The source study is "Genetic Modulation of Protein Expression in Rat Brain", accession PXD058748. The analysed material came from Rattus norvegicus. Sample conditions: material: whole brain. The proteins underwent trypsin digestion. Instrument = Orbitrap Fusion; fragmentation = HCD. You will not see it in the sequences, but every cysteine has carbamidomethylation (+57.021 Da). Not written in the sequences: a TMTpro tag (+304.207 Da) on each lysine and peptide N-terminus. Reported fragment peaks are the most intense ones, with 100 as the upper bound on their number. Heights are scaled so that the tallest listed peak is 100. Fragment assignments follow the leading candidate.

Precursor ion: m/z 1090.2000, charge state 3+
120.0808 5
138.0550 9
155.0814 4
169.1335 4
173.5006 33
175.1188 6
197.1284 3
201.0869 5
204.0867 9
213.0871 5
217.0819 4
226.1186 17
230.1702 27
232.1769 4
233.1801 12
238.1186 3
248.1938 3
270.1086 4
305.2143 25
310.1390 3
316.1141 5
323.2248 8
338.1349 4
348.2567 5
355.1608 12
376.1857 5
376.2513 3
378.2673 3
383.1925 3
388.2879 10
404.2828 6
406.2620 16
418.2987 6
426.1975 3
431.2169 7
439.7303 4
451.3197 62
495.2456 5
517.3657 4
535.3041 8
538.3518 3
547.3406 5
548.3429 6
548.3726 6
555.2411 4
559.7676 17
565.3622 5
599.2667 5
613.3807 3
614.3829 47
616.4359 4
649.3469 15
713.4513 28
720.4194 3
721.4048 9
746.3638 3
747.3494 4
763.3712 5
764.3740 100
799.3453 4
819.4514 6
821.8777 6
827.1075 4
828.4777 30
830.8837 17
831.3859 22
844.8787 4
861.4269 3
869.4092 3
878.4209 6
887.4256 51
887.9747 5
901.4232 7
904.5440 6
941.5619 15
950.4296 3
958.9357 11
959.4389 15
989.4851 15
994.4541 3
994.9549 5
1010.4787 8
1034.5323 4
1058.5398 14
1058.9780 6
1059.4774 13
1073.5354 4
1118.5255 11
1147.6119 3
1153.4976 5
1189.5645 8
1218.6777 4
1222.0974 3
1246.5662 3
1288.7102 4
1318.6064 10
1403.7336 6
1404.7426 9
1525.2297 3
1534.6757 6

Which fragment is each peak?
451.3197 is y1, 614.3829 is y2, 713.4513 is y3, 828.4777 is y4, 941.5619 is y5, 1288.7102 is y8, 1403.7336 is y9, 406.2620 is b1, 535.3041 is b2, 649.3469 is b3, 764.3740 is b4, 861.4269 is b5, 989.4851 is b6, 1118.5255 is b7, 1189.5645 is b8, 1318.6064 is b9, 1534.6757 is b11, 746.3638 is b4-H2O, 747.3494 is b4-NH3, 378.2673 is a1, 201.0869 is internal EA, 213.0871 is internal DP, 217.0819 is internal ES, 226.1186 is internal PQ, 316.1141 is internal DAE, 355.1608 is internal PQE, 376.1857 is internal FLD, 426.1975 is internal PQEA, 555.2411 is internal PQEAE, 120.0808 is immonium F, 305.2143 is tag ion, 1404.7426 is y9 M+1

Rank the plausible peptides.
TENDPQEAESEM(ox)ALDAEFLDVYK (very likely)

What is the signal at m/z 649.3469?
mz=649.3469; ion=b3; description=the first 3 residues (TEN), charge 1+

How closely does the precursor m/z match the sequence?
The m/z should be 1090.1948 in theory, so the error is +4.8 ppm.